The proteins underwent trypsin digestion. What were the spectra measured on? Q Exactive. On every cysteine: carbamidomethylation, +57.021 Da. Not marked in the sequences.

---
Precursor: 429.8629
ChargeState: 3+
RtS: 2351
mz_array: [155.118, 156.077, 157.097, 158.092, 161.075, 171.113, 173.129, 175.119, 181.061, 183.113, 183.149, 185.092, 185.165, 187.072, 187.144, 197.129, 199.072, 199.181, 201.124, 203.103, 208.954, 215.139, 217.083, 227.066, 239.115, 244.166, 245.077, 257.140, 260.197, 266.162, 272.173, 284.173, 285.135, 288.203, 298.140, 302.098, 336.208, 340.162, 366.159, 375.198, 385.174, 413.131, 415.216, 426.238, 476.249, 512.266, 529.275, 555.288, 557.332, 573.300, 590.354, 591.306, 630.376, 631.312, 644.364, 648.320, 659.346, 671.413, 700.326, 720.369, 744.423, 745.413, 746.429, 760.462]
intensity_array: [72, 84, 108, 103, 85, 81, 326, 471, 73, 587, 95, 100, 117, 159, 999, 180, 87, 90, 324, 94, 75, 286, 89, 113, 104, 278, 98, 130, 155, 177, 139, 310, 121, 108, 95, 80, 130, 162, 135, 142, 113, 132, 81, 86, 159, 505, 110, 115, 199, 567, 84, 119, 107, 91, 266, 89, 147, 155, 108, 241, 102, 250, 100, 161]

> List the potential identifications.
1. TIEDEGMPMHK 99%

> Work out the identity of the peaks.
187.14 (a2); 197.13 (b2-18); 215.14 (b2); 266.16 (y2-18); 284.17 (y2); 302.10 (internal-DEG); 366.16 (internal-PMH); 415.22 (y3); 512.27 (y4); 700.33 (y6)

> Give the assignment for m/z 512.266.
m/z 512.266 is assigned as y4, that is, the last 4 residues (PMHK), charge 1+.

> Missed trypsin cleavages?
None present.

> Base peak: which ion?
You are looking at a2 at m/z 187.144, which corresponds to the first 2 residues (TI), charge 1+, minus CO.